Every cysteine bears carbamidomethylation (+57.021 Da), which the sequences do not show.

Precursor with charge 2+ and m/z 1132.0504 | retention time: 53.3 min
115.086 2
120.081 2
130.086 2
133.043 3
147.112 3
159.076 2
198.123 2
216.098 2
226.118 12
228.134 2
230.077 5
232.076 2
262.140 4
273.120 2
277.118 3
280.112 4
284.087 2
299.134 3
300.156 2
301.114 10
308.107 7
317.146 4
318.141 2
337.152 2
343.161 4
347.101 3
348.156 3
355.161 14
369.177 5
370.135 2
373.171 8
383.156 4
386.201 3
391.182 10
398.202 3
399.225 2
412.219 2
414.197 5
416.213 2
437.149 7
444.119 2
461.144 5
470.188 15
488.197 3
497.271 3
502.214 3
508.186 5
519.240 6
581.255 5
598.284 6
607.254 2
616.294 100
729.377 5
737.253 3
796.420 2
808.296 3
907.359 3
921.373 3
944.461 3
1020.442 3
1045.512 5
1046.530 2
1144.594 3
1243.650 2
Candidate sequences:
- INN[Deamidated]ACFEAVVVTNTIPQEDK (0.90)
- IN[Deamidated]NACFEAVVVTNTIPQEDK (0.10)
PTMs: deamidation on N3 | Explained intensity: 83% | Bond coverage: 13 of 19 | Neutral mass: 2262.086 Da | Order not shown by the fragments: I1-N2, C5-A8, N13-T14
Labelled peaks for the first candidate:
y(5)+: 616.294
int. PQED: 470.188
int. PQE: 355.161
int. PQ: 226.118
y(3)+: 391.182
int. NN[Deamidated]A: 301.114
y(3)-H2O+: 373.171
int. CF: 308.107
int. CFE: 437.149
y(5)-H2O+: 598.284
y(4)+: 519.240
y(6)+: 729.377
int. ACFE: 508.186
y(9)+: 1045.512
b(4)+: 414.197
int. NN[Deamidated]: 230.077
int. NN[Deamidated]AC: 461.144
int. CF-CO: 280.112
y(2)+: 262.140
int. TNT: 317.146
b(3)+: 343.161
int. FEA: 348.156
y(4)-NH3+: 502.214
int. TNT-H2O: 299.134
int. N[Deamidated]AC: 347.101
b(9)+: 1020.442
y(8)+: 944.461
b(8)+: 921.373
y(1)+: 147.112
int. FE: 277.118
imm(C(cam)): 133.043
a(4)+: 386.201
int. EAVV: 399.225
int. TN: 216.098
y(11)+: 1243.650
imm(F): 120.081
y(1)-NH3+: 130.086
int. AC: 232.076
int. PQ-CO: 198.123
b(2)+: 228.134
int. VTNT: 416.213
int. EAV: 300.156
int. PQE-H2O: 337.152

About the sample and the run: Species: Homo sapiens. Peptides were produced with trypsin as the protease. Note that fragmentation was by HCD.